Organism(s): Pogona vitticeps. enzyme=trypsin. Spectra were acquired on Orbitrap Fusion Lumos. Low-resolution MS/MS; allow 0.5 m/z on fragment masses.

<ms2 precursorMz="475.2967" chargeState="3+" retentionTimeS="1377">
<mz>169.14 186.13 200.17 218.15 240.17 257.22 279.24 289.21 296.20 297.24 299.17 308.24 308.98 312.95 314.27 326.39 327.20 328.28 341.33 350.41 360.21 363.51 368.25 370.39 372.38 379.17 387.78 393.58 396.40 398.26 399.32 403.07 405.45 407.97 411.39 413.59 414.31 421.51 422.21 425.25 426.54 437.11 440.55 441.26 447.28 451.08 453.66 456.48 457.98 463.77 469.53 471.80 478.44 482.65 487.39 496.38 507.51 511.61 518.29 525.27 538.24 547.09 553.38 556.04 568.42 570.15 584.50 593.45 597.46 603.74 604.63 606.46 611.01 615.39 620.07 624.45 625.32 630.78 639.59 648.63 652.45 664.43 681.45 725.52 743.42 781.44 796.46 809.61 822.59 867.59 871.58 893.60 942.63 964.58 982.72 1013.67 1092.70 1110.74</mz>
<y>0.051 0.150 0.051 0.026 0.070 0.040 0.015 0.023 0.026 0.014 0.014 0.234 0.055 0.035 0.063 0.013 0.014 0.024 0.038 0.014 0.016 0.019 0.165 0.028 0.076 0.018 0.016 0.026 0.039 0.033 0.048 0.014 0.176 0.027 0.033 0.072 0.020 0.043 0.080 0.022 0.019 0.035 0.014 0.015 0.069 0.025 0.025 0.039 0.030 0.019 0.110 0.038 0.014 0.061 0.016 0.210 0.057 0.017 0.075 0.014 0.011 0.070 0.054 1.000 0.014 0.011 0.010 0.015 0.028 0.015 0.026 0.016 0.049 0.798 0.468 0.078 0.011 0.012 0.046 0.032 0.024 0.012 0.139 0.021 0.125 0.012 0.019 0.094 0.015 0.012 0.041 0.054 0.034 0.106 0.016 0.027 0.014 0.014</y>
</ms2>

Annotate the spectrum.
| m/z | ion |
|---|---|
| 169.14 | b2-NH3 |
| 186.13 | b2 |
| 200.17 | y2-H2O |
| 218.15 | y2 |
| 289.21 | y3 |
| 296.20 | b3-H2O |
| 308.24 | y7 2+ |
| 314.27 | b3 |
| 341.33 | b7 2+ |
| 372.38 | y8 2+ |
| 405.45 | b8 2+ |
| 411.39 | b4 |
| 447.28 | y5 |
| 469.53 | precursor-H2O 3+ |
| 471.80 | y10 2+ |
| 507.51 | y11 2+ |
| 518.29 | y6 |
| 553.38 | b6 |
| 556.04 | y12 2+ |
| 615.39 | y7 |
| 620.07 | y13 2+ |
| 639.59 | b14 2+ |
| 681.45 | b7 |
| 743.42 | y8 |
| 809.61 | b8 |
| 871.58 | y9 |
| 942.63 | y10 |
| 1013.67 | y11 |

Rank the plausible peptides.
#1 GKKPAAKKPASAAAK: secure, 99%

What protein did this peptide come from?
Histone H1.2-like (LOC110088264, A0A6J0V3M5), residues 139 to 153 (shared; other genes: 1).

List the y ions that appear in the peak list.
y2, y3, y5, y6, y7, y8, y9, y10, y11, y12 and y13.